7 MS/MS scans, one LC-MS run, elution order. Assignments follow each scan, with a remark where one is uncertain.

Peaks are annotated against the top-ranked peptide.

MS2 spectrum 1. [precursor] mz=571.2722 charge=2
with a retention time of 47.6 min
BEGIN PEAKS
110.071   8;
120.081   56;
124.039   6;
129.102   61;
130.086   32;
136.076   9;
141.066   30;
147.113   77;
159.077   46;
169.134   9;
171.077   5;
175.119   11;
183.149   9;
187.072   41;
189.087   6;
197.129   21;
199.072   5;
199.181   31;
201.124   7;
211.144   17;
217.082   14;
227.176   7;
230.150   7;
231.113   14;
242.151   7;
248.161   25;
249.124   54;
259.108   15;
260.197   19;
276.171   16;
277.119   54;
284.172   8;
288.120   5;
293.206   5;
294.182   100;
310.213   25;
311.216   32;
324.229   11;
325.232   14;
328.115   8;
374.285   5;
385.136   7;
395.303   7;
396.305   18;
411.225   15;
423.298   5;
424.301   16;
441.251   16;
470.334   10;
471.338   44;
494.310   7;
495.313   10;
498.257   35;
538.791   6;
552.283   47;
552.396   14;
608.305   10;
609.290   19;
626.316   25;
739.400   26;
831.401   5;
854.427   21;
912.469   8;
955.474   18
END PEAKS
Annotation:
129.102 y1-H2O
130.086 y1-NH3
136.076 imm(Y)
147.113 y1
159.077 a2
187.072 b2
230.150 y2-H2O
248.161 y2
288.120 b3
385.136 b4-H2O
411.225 y3
498.257 y4
608.305 y5-H2O
609.290 y5-NH3
626.316 y5
739.400 y6
854.427 y7
955.474 y8
ID: GETDIQSYTK (almost certain, 99%)
Protein match: Outer membrane autotransporter barrel domain protein (HMPREF0397_0489, D5RBA4) | Position in protein: 2230-2239

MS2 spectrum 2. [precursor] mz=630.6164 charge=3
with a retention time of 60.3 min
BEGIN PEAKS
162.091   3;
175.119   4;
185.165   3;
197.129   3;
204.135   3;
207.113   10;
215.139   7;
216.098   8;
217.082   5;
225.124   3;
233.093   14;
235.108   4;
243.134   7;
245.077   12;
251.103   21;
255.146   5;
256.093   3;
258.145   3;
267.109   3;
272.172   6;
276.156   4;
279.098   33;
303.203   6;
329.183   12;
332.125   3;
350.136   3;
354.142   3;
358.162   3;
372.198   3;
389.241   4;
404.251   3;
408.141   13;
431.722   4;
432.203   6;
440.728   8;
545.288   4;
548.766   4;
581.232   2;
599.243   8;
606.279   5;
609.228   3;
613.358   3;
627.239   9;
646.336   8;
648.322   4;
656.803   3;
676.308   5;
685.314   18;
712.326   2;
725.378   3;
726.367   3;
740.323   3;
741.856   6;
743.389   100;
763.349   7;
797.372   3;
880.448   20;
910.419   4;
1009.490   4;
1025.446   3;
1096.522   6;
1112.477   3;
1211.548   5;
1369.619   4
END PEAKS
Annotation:
175.119 y1
197.129 int. TL-H2O
215.139 int. TL
217.082 int. TD
225.124 int. EL-H2O
243.134 int. EL
245.077 int. DE
251.103 a2
255.146 y2-NH3
267.109 int. EH
272.172 y2
279.098 b2
354.142 int. SEH
358.162 int. DEL
372.198 y6²⁺
408.141 b3
431.722 y7-H2O²⁺
432.203 y3
440.728 y7²⁺
545.288 y4
548.766 y9²⁺
606.279 y10²⁺
646.336 y5
656.803 y11²⁺
676.308 y12-H2O²⁺
685.314 y12²⁺
725.378 y6-H2O
726.367 y6-NH3
741.856 y13²⁺
743.389 y6
797.372 y14-H2O²⁺
880.448 y7
1009.490 y8
1096.522 y9
1211.548 y10
1369.619 y12
ID: YDELGTDSEHPTLC[Carbamidomethyl]PR (almost certain, 99%)
Protein match: Isoleucine--tRNA ligase (ileS, Q8RH47) | Position in protein: 912-927

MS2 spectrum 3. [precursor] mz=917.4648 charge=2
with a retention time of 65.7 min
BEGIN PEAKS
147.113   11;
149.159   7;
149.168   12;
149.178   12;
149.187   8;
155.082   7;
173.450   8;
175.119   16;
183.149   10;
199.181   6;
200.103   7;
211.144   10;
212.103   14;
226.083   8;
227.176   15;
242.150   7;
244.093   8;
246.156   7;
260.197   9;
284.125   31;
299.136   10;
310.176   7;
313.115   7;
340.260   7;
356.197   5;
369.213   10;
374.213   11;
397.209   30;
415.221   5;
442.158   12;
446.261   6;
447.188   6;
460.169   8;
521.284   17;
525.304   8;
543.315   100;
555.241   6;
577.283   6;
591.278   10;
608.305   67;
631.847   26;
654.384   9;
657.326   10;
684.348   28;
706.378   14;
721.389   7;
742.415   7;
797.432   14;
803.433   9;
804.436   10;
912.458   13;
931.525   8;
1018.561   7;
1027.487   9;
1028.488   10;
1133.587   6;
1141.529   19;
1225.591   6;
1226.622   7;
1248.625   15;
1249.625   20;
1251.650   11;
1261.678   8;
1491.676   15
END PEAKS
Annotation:
147.113 y1
226.083 b2-H2O
244.093 b2
299.136 int. PNS
310.176 y2
313.115 b3-H2O
397.209 y3
442.158 b4-H2O
460.169 b4
555.241 b5-H2O
591.278 y5-NH3
608.305 y5
721.389 y6
931.525 y8
1018.561 y9
1133.587 y10
1226.622 b11
1261.678 y11
ID: ENSEIKDSPIIPNSYK (almost certain, 99%)
Protein match: Polysaccharide chain length determinant N-terminal domain-containing protein (HMPREF0397_1961, D5RFH6) | Position in protein: 143-158

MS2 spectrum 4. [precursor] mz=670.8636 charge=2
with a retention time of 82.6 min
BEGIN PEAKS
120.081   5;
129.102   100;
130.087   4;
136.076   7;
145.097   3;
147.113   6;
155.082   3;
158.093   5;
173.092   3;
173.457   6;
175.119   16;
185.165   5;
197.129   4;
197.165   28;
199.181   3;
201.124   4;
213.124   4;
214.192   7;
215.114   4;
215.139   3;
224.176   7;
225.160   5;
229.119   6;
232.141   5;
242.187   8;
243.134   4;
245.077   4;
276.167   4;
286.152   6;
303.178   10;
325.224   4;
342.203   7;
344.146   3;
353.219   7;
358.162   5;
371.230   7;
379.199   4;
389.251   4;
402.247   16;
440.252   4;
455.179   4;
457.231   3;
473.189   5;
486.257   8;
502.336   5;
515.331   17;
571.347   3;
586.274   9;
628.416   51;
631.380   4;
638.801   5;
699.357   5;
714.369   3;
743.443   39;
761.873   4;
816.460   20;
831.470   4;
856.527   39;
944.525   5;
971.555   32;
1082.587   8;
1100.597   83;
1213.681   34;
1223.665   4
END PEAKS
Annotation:
158.093 y1-NH3
175.119 y1
197.129 a2
276.167 y2
379.199 b4-H2O
389.251 y3
502.336 y4
631.380 y5
816.460 y7
944.525 y8
ID: [Gln->pyro-Glu]-QIATQGQELLTR (highly likely, 90%)
Protein match: arginase (cad, D5RE99) | Position in protein: 279-290
Probably co-isolated: KIEDIDLIVAGR (2+, m/z 671.39): y2 232.141, b2 242.187, y3 303.178, b3 371.230, y4 402.247, b4 486.257, y5 515.331, y6 628.416, b6 714.369, y7 743.443, y8 856.527, y9 971.555, y10 1100.597, y11 1213.681

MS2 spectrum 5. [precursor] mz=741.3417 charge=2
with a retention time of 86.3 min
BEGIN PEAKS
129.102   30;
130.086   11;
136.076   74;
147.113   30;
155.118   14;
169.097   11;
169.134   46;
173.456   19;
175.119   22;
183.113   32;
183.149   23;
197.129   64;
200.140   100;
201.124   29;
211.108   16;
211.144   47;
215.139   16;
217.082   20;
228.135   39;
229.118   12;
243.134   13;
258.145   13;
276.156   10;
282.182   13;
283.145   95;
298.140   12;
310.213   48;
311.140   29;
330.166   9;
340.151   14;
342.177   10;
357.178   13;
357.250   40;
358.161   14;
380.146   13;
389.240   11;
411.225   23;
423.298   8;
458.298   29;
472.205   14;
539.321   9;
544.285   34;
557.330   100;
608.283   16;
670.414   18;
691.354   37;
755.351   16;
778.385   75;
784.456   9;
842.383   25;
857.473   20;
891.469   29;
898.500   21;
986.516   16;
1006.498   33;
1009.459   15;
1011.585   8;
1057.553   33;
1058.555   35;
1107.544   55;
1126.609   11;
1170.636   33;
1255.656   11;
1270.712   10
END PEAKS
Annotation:
136.076 imm(Y)
175.119 y1
283.145 a2
311.140 b2
544.285 y6-CH4SO
608.283 y6
691.354 y7-CH4SO
755.351 y7
778.385 y8-CH4SO
842.383 y8
891.469 y9-CH4SO
1006.498 y10-CH4SO
1107.544 y11-CH4SO
ID: FYTDLSFGTAGM[Oxidation]R (highly likely, 90%)
Protein match: Phosphoglucomutase/phosphomannomutase, alpha/beta/alpha domain II (pgm, D5RAG9) | Position in protein: 55-67
Probably co-isolated: NLEDINNLPALEK (2+, m/z 741.89): y1 147.113, b2 228.135, y2 276.156, b3 357.178, y3 389.240, b4 472.205, y5 557.330, y6 670.414, y7 784.456, y8 898.500, y9 1011.585, y10 1126.609, y11 1255.656

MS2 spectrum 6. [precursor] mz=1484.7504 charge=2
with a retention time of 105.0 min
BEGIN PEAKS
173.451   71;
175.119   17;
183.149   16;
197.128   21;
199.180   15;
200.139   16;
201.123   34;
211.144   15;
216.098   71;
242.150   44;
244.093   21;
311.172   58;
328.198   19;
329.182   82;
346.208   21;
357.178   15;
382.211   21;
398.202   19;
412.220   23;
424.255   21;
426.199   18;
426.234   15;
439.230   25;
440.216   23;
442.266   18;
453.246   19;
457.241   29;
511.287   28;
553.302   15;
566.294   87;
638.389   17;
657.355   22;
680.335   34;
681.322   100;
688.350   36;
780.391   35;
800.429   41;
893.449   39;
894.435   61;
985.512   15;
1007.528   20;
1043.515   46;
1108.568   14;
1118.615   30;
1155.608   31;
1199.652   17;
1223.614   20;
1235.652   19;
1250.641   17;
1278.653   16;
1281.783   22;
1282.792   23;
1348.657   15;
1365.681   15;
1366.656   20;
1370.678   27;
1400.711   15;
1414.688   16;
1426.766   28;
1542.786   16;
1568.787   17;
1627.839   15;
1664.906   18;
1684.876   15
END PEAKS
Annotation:
200.139 y2-H2O
201.123 y2-NH3
242.150 b3
311.172 b4-H2O
328.198 y3-H2O
329.182 b4
346.208 y3
357.178 int. NIE
439.230 b5-H2O
440.216 b5-NH3
442.266 int. ISQI
457.241 b5
553.302 b6-NH3
566.294 y5
657.355 b7
680.335 y6
893.449 y8
1278.653 y12
1348.657 y13-NH3
1365.681 y13
ID: GAISQISLTAGTFNIESGNTINVNGYQAK (highly likely, 90%)
Protein match: Outer membrane autotransporter barrel domain protein (HMPREF0397_1639, D5REK4) | Position in protein: 319-347

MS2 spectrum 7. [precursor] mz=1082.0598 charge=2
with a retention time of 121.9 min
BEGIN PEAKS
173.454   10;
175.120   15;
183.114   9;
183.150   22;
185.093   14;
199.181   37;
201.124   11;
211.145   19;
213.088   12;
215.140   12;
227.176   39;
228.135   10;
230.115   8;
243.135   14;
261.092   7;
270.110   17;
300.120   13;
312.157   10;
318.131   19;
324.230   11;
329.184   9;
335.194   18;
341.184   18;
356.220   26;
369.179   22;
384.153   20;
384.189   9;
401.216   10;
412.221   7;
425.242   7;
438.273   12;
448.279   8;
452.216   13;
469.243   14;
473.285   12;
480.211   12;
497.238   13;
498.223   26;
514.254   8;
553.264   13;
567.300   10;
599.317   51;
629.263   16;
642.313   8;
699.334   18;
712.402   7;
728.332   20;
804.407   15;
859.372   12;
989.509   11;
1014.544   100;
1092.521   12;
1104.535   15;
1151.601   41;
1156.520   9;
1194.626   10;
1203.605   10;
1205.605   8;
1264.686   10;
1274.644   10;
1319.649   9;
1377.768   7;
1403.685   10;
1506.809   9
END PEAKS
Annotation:
199.181 a2
227.176 b2
335.194 y3
356.220 b3
448.279 y4
1092.521 y10-CH4SO
1156.520 y10
1205.605 y11-CH4SO
1319.649 y12-CH4SO
ID: ILETPILNIM[Oxidation]NMNMAISTK (about even, 40%); or ILETPILNIMNM[Oxidation]NMAISTK (less likely, 25%); or ILETPILNIMNMNM[Oxidation]AISTK (less likely, 25%)
Protein match: Nicotinate phosphoribosyltransferase (pncB, D5RBZ8) | Position in protein: 128-146

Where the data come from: The sample was prepared from Fusobacterium nucleatum subsp. nucleatum ATCC 23726. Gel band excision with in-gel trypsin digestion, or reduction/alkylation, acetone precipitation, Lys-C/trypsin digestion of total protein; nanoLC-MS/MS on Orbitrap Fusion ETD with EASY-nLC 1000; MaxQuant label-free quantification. Experimental condition: strain: ATCC 23726; material: cells; genome: NZ_CP028109.1. Proteins were proteolysed with trypsin. MS instrument: Orbitrap Fusion | fragmentation: HCD.